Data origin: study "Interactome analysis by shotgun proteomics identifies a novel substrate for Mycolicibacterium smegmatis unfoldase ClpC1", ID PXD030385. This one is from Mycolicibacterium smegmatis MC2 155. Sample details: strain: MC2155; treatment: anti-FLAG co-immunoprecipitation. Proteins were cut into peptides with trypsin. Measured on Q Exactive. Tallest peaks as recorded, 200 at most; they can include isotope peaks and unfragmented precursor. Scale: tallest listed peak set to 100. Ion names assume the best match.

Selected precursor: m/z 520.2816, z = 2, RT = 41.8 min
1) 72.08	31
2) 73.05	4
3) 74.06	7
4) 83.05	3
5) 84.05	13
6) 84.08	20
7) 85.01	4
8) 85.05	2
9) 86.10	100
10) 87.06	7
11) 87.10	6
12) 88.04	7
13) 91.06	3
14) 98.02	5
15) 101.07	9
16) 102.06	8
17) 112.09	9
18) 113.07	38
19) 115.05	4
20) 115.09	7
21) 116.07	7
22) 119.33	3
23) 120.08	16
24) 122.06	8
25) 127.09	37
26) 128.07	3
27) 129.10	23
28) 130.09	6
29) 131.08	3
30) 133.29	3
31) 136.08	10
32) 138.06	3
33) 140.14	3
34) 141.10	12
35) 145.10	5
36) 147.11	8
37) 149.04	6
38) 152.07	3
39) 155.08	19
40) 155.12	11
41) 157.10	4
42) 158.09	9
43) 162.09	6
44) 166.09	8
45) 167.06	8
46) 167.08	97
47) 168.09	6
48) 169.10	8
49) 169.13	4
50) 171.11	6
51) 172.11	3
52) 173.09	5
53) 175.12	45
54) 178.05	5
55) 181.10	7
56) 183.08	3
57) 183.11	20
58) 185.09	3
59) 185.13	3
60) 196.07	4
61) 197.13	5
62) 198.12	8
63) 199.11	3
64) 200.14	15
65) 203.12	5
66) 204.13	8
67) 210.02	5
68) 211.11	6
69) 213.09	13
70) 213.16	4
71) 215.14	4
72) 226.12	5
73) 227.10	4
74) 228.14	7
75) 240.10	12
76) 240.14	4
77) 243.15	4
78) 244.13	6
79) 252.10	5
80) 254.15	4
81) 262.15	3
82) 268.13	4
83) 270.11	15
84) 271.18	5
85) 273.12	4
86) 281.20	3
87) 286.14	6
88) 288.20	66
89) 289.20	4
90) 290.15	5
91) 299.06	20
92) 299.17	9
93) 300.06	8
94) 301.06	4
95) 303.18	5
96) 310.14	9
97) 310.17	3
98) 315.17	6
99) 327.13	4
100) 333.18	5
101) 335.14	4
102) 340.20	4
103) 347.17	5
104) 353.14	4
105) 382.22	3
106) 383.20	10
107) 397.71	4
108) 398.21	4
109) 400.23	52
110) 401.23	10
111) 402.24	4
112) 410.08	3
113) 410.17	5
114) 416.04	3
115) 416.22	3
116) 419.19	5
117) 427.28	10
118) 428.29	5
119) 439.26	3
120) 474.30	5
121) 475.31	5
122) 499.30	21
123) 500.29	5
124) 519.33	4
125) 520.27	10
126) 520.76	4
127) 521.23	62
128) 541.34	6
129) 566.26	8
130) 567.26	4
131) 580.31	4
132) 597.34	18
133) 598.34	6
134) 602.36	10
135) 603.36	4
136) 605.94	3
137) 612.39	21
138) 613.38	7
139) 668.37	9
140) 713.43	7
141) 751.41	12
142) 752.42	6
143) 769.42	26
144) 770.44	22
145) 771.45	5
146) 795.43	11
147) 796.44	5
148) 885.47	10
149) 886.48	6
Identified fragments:
- y1, 175.12
- y3, 303.18
- y4, 400.23
- y5, 499.30
- y6, 612.39
- y7, 713.43
- y8, 770.44
- y9, 885.47
- b2, 155.08
- b3, 270.11
- b4, 327.13
- y1-NH3, 158.09
- y4-H2O, 382.22
- y4-NH3, 383.20
- b3-H2O, 252.10
- b5-H2O, 410.17
- a2, 127.09
- int(PAG), 226.12
- immonium V, 72.08
- immonium T, 74.06
- immonium L/I, 86.10
- immonium D, 88.04
- immonium R-NH3, 112.09
- immonium L/I isotope, 87.10
- y4 isotope, 401.23
- y6 isotope, 613.38
- y8 isotope, 771.45
Peptide matches:
1. GPDGTLVPAGR (confidence 99%)
Modified residues: none
Precursor error: +2.7 ppm
Intensity explained: 32%
Backbone bonds with an ion: 8 of 10
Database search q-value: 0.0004
Taxon: Mycolicibacterium smegmatis
Neutral mass: 1038.549 Da
Order not shown by the fragments: G1-P2, A9-G10